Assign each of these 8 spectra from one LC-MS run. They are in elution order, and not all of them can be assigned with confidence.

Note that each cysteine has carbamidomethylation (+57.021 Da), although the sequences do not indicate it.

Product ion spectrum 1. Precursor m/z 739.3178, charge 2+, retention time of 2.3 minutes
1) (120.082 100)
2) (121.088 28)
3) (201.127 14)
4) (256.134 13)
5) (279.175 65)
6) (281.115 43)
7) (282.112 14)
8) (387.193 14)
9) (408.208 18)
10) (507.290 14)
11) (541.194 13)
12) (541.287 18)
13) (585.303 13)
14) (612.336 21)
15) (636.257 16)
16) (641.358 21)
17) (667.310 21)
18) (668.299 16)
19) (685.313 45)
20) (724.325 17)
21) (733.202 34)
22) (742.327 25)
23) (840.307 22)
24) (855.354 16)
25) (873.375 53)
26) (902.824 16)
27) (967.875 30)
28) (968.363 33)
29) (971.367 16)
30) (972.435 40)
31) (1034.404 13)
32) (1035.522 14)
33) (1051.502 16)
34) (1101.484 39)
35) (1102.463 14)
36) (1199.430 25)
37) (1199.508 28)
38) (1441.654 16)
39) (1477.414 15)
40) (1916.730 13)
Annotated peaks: 279.175: y2, 408.208: y3, 507.290: y4, 1051.502: y10, 840.307: b9, 971.367: b10, 685.313: b8-H3PO4, 742.327: b9-H3PO4, 873.375: b10-H3PO4, 972.435: b11-H3PO4, 1101.484: b12-H3PO4, 120.082: imm F
Sequence: TASS(+79.97)PSTAGMVEFL
P(correct): 0.50
Not ruled out: T(+79.97)ASSPSTAGMVEFL [0.20]; TASSPS(+79.97)TAGMVEFL [0.10]; TAS(+79.97)SPSTAGMVEFL [0.05]

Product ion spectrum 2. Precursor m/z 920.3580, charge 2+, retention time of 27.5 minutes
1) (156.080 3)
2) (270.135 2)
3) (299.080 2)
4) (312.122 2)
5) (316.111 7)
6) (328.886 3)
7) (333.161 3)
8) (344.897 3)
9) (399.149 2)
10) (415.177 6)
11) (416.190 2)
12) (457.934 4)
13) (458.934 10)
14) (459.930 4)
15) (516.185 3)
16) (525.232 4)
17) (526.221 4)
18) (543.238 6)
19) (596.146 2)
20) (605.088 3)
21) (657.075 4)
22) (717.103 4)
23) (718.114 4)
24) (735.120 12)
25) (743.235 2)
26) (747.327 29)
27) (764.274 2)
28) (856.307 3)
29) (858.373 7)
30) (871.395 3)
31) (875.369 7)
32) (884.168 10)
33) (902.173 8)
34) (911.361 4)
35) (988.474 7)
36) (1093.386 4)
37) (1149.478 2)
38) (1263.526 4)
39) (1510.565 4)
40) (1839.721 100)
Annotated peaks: 316.111: y2, 415.177: y3, 543.238: y4, 747.327: y6, 875.369: y7, 988.474: y8, 1263.526: y10, 1510.565: y12, 1093.386: b9, 858.373: y7-NH3, 312.122: b3-H2O, 399.149: b4-H2O, 911.361: parent-H2O++, 1839.721: parent
Sequence: EAESCDCLQGFQVCH
P(correct): 0.99
Not ruled out: none close
Modifications: only the fixed ones
Bonds covered: 8 of 14
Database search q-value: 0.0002

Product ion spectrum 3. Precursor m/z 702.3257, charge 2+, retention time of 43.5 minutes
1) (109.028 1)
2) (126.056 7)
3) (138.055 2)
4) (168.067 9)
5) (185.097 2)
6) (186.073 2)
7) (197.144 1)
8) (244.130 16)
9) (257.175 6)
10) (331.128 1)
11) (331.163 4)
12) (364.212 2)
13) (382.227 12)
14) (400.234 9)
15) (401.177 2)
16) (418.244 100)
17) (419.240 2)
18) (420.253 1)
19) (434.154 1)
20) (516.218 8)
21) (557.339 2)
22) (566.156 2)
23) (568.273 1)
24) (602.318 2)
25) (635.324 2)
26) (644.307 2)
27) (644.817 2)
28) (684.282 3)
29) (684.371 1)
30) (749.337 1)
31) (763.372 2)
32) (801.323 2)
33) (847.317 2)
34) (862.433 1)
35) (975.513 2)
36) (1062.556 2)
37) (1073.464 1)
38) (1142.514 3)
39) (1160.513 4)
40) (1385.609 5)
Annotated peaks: 244.130: y2, 331.163: y3, 557.339: y5, 847.317: b7, 1160.513: b10, 749.337: b7-H3PO4, 862.433: b8-H3PO4, 975.513: b9-H3PO4, 1062.556: b10-H3PO4, 1142.514: b10-H2O
Sequence: SKSDVS(+79.97)YLLSPQ
P(correct): 0.25
Not ruled out: S(+79.97)KSDVSYLLSPQ [0.10]; SKS(+79.97)DVSYLLSPQ [0.10]

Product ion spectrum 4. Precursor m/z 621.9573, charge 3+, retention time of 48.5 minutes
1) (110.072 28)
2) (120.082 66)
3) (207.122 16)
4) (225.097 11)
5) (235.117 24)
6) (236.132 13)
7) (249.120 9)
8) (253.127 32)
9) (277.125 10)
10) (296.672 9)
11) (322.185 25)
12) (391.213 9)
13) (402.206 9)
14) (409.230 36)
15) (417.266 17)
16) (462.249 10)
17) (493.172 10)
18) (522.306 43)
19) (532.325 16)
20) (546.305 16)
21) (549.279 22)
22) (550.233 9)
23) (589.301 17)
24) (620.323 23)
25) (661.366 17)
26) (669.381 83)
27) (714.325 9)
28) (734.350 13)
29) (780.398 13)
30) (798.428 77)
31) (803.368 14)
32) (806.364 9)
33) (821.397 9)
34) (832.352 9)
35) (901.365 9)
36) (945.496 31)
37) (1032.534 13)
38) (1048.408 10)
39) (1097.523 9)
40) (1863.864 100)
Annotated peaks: 253.127: y2, 409.230: y3, 522.306: y4, 669.381: y5, 798.428: y6, 945.496: y7, 1032.534: y8, 322.185: b3, 806.364: b14++, 235.117: y2-H2O, 391.213: b4-H3PO4, 462.249: b5-H3PO4, 549.279: b6-H3PO4, 620.323: b7-H3PO4, 734.350: b8-H3PO4, 821.397: b9-H3PO4, 901.365: b9-H2O, 1048.408: b10-H2O, 1097.523: b11-H3PO4, 589.301: parent-H3PO4+++, 546.305: internal EFLR, 110.072: imm H, 120.082: imm F
Sequence: LAHS(+79.97)ASANSFEFLRPH
P(correct): 0.75
Not ruled out: LAHSAS(+79.97)ANSFEFLRPH [0.25]

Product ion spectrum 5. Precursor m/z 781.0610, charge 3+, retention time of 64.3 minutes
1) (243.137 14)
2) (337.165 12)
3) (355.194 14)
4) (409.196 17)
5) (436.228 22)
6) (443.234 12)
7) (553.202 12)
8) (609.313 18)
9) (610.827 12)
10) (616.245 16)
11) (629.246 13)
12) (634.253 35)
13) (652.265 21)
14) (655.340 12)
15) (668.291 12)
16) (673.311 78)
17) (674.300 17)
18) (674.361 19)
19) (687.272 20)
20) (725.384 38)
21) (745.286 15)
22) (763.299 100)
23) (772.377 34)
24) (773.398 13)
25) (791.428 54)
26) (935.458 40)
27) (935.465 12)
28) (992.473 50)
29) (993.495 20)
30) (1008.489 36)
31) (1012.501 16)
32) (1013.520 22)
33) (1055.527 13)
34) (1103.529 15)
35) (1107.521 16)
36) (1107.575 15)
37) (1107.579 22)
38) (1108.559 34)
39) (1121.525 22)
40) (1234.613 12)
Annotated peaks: 668.291: y6, 935.458: y9, 992.473: y10, 1121.525: y11, 1234.613: y12, 725.384: b8, 1008.489: b11, 1107.575: b12, 1103.529: y11-H2O
Sequence: PALVSEGAPEGVIEGPAVVSS(+79.97)PAK
P(correct): 0.70
Not ruled out: PALVSEGAPEGVIEGPAVVS(+79.97)SPAK [0.15]

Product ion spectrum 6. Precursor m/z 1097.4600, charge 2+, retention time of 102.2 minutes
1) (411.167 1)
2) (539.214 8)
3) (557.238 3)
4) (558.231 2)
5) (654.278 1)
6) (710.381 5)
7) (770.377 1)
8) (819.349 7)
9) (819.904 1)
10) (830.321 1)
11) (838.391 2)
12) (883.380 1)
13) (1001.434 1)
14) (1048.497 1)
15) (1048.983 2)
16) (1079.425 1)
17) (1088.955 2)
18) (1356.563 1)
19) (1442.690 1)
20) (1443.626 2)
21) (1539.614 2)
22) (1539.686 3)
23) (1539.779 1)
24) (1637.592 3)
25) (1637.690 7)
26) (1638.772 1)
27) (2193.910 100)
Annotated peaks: 710.381: y8, 1079.425: y11, 1356.563: y14, 1637.690: y17, 819.349: y17++, 883.380: y19++, 557.238: b8, 654.278: b9, 1001.434: b12, 1539.686: y17-H3PO4, 411.167: b6-H2O, 539.214: b8-H2O, 1088.955: parent-NH3++, 2193.910: parent
Sequence: GGAGGEGAPPSYGGSDS(+79.97)PPSGAGPK
P(correct): 0.70
Not ruled out: GGAGGEGAPPSYGGS(+79.97)DSPPSGAGPK [0.20]

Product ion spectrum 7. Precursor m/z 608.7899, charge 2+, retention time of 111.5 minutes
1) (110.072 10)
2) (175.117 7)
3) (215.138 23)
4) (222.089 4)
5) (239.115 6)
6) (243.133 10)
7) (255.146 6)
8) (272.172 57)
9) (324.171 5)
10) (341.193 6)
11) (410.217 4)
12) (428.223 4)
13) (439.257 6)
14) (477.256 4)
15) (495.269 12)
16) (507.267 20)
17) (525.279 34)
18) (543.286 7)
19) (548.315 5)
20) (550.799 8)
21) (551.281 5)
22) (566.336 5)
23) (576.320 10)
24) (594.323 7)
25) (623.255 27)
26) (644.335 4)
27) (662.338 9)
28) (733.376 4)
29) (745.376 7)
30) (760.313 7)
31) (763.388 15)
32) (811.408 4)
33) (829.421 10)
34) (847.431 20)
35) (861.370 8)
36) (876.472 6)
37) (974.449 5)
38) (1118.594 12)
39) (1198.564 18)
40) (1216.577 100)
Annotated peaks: 175.117: y1, 272.172: y2, 623.255: y5, 760.313: y6, 861.370: y7, 974.449: y8, 243.133: b2, 594.323: b5, 255.146: y2-NH3, 341.193: y3-H3PO4, 428.223: y4-H3PO4, 525.279: y5-H3PO4, 662.338: y6-H3PO4, 763.388: y7-H3PO4, 876.472: y8-H3PO4, 439.257: b4-H2O, 576.320: b5-H2O, 847.431: b8-H3PO4, 215.138: a2, 1216.577: parent, 239.115: internal TH, 110.072: imm H
Sequence: EIITHPSS(+79.97)PR
P(correct): 0.98
Not ruled out: none close
Modifications: phosphorylation on S8
Bonds covered: 6 of 9
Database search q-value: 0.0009

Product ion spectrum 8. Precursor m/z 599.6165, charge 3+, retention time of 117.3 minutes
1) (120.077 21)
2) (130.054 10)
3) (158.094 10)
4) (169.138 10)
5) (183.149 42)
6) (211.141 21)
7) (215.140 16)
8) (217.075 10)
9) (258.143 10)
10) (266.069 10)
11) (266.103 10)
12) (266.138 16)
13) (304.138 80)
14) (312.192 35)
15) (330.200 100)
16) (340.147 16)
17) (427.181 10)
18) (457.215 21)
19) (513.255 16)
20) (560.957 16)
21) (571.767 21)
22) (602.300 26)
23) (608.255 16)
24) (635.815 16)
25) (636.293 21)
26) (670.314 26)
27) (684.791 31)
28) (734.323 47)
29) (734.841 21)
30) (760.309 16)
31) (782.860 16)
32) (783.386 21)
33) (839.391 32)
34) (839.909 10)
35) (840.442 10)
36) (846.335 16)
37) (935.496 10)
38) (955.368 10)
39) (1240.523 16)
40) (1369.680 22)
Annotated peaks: 330.200: y3, 1240.523: b11, 684.791: b12++, 734.323: b13++, 782.860: b14++, 839.391: b15++, 215.140: y2-H2O, 312.192: y3-H2O, 304.138: b3-H3PO4, 670.314: b6-H3PO4, 783.386: b7-H3PO4, 571.767: b11-H3PO4++, 1369.680: b13-H3PO4
Sequence: S(+79.97)PHQHTLSNSAQVPLT
P(correct): 0.85
Not ruled out: SPHQHTLS(+79.97)NSAQVPLT [0.05]
Modifications: phosphorylation on S1
Bonds covered: 5 of 15
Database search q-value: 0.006

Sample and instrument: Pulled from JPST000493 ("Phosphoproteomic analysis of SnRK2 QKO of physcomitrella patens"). Phosphopeptide analysis by LC-MS/MS on a TripleTOF 5600; identification with Mascot and label-free quantification with Skyline. Conditions of this sample: organism: Physcomitrella patens. Peptides were generated by digestion with trypsin. Mass spectrometer used: TripleTOF 5600.